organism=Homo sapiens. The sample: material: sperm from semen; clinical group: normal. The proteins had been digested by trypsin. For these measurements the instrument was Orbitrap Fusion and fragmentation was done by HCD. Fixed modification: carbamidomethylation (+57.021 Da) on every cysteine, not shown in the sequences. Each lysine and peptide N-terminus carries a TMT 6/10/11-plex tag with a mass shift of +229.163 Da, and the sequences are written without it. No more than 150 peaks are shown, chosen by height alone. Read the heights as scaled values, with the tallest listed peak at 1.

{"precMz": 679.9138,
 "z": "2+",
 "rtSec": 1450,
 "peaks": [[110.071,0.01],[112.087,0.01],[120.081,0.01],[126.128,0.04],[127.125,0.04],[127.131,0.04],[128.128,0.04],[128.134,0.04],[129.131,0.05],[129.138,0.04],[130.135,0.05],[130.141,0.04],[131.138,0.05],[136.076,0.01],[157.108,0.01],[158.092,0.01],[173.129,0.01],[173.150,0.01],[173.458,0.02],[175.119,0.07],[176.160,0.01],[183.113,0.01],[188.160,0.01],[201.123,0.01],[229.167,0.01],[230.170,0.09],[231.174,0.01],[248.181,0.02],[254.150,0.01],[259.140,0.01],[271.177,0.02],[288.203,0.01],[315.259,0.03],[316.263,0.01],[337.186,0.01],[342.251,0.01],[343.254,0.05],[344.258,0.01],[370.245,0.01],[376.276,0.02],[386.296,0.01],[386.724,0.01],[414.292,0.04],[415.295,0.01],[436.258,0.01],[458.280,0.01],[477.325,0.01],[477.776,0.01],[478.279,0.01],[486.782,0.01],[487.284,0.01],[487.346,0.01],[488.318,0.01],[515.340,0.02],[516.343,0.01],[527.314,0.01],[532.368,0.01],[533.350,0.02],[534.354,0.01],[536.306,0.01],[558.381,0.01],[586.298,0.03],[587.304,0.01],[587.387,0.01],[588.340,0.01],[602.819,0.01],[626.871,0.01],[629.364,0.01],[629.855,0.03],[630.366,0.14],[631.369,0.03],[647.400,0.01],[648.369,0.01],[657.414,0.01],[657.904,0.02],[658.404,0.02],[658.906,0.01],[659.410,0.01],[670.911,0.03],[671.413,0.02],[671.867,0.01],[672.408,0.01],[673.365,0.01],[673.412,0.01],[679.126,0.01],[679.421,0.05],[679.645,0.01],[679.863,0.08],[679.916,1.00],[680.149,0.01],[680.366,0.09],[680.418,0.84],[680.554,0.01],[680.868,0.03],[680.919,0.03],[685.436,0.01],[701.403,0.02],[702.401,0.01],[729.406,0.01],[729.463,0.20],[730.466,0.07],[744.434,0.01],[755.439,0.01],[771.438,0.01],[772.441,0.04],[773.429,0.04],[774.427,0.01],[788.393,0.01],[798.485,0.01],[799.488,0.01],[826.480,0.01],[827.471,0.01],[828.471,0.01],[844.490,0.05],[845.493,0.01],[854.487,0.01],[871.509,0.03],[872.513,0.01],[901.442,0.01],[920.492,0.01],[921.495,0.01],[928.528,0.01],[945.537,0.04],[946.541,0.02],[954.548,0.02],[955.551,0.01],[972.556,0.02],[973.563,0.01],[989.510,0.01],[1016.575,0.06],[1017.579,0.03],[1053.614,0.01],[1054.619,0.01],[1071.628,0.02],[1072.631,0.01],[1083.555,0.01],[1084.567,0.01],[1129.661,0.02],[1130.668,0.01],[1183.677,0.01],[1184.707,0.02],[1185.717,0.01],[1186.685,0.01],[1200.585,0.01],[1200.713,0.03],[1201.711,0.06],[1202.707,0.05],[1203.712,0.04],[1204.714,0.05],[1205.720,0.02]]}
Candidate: LATN[Deamidated]AAVTVLR (99%)
PTMs: deamidation on N4
Elemental formula: C57[13C]4H108N15[15N]O18
Theoretical neutral mass: 1357.8132 Da
Precursor mass error: -0.1 ppm
Matched intensity: 77%
Observed mass: 1357.813 Da
Residues whose order the peaks leave open: none
Ion assignments: 112.09 imm R-NH3, 126.13 reporter ion, 127.13 reporter ion, 127.13 reporter ion, 128.13 reporter ion, 128.13 reporter ion, 129.13 reporter ion, 129.14 reporter ion, 130.14 reporter ion, 130.14 reporter ion, 131.14 reporter ion, 157.11 y1-H2O, 158.09 y1-NH3, 173.13 internal VT-CO, 175.12 y1, 183.11 internal VT-H2O, 201.12 internal VT, 230.17 cleaved tag, 231.17 cleaved tag isotope, 271.18 y2-NH3, 288.20 y2, 315.26 a1, 316.26 a1 isotope, 343.25 b1, 344.26 b1 isotope, 370.25 y3-NH3, 386.30 a2, 414.29 b2, 415.30 b2 isotope, 487.35 a3, 488.32 y4, 515.34 b3, 516.34 b3 isotope, 587.39 y5, 630.37 b4, 631.37 b4 isotope, 670.91 p-H2O(2+), 671.41 p-H2O(2+) isotope, 673.41 a5, 679.92 p(2+), 680.42 p(2+) isotope, 680.92 p(2+) 2nd isotope, 701.40 b5, 702.40 b5 isotope, 729.46 y7, 730.47 y7 isotope, 772.44 b6, 826.48 y8-H2O, 844.49 y8, 845.49 y8 isotope, 854.49 b7-NH3, 871.51 b7, 872.51 b7 isotope, 945.54 y9, 946.54 y9 isotope, 954.55 b8-H2O, 955.55 b8-H2O isotope, 972.56 b8, 973.56 b8 isotope, 1016.58 y10, 1017.58 y10 isotope, 1053.61 b9-H2O, 1054.62 b9-H2O isotope, 1071.63 b9, 1072.63 b9 isotope, 1184.71 b10, 1185.72 b10 isotope